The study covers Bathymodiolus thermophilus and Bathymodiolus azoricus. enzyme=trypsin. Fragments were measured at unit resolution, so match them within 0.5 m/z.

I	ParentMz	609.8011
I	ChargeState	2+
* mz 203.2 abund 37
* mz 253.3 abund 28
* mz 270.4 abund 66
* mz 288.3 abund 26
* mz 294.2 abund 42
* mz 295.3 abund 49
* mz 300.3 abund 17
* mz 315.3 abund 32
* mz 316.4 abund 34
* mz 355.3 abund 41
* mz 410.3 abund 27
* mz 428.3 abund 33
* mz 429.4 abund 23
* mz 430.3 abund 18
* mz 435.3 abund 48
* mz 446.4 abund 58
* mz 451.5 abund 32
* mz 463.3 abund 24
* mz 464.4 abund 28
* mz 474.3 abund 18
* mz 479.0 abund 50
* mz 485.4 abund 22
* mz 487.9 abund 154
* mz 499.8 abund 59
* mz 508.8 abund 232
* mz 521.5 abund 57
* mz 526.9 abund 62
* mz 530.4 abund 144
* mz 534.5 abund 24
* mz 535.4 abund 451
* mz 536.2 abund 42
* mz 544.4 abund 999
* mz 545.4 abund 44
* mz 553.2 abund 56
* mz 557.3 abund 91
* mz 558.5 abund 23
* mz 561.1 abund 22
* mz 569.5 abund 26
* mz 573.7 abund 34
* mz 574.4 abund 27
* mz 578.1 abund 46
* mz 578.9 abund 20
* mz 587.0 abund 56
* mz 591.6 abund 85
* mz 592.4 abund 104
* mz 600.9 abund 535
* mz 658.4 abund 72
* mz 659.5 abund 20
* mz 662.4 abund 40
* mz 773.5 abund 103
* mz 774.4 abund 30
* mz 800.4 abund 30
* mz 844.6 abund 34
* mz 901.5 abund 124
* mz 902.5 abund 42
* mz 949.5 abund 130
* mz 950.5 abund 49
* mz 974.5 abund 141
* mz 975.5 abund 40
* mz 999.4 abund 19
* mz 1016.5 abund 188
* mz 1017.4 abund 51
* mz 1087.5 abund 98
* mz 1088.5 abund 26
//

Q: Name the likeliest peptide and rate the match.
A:
- IRTGETDQDAL, 0.99

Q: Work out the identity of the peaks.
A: {"203.2": "y2", "446.4": "y4", "662.4": "y6", "949.5": "y9", "428.3": "b4", "557.3": "b5", "658.4": "b6", "773.5": "b7", "901.5": "b8", "1016.5": "b9", "508.8": "b9^2", "1087.5": "b10", "300.3": "y3-18", "253.3": "b2-17", "410.3": "b4-18", "999.4": "b9-17", "535.4": "b10-18^2", "544.4": "b10^2 or y10-18^2", "600.9": "p-18^2", "558.5": "b5 13C", "659.5": "b6 13C", "902.5": "b8 13C", "950.5": "y9 13C", "1017.4": "b9 13C"}

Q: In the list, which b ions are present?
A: b4, b5, b6, b7, b8, b9 and b10.